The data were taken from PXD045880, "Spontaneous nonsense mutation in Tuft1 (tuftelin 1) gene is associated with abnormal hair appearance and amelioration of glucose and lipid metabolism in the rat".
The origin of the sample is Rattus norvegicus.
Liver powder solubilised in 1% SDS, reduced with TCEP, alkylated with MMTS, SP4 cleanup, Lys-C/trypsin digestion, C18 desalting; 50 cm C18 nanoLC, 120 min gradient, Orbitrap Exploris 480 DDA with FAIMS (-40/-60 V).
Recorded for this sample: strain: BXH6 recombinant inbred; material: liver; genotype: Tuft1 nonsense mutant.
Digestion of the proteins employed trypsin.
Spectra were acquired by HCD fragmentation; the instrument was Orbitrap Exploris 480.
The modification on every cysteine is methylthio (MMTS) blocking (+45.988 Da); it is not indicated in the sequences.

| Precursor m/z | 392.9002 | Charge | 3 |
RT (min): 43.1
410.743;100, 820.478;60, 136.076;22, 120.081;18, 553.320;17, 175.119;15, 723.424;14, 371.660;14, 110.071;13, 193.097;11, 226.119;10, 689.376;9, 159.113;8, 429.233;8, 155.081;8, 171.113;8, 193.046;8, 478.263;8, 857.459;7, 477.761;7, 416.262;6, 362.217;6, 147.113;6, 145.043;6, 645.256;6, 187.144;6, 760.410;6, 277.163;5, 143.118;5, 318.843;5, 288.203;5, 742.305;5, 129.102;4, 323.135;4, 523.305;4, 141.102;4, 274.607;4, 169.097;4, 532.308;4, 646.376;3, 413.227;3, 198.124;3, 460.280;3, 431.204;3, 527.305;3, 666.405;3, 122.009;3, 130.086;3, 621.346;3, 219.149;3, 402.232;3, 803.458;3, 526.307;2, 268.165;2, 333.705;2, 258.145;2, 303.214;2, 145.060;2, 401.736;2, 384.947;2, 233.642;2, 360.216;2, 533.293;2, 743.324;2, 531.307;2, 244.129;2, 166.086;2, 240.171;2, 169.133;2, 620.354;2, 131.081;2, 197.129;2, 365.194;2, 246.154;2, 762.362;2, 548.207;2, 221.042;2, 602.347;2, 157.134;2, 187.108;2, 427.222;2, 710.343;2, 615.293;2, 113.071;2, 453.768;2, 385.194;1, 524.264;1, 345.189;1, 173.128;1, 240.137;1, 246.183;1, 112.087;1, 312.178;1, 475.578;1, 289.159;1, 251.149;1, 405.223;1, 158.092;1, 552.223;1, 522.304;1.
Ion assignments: y1 +R (175.119), y2 +L (288.203), y3 +Q (416.262), y4 +H (553.320), y4 2+ (277.163), y5 +I (666.405), y5 2+ (333.705), y6 +G (723.424), y6 2+ (362.217), y7 +P (820.478), y7 2+ (410.743), y8 2+ +V (460.280), y10 2+ +GS (532.308), b2 +IG (171.113), b3 +S (258.145), y1-NH3 (158.092), y7-NH3 (803.458), y7-NH3 2+ (402.232), b3-H2O (240.137), a2 (143.118), internal GS (145.060), internal PG (155.081), internal SV-CO (159.113), internal SV-H2O (169.097), internal VP-CO (169.133), internal SV (187.108), internal VP (197.129), internal GSV-H2O (226.119), internal GSV (244.129), internal IH (251.149), internal PGI (268.165), internal PGIH (405.223), Imm-H (110.071), Imm-R-NH3 (112.087)
Potential peptides:
#1 IGSVPGIHQLR [very high]
Theoretical neutral mass: 1175.6775 Da
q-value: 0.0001
Observed mass: 1175.679 Da
Residues whose order the peaks leave open: none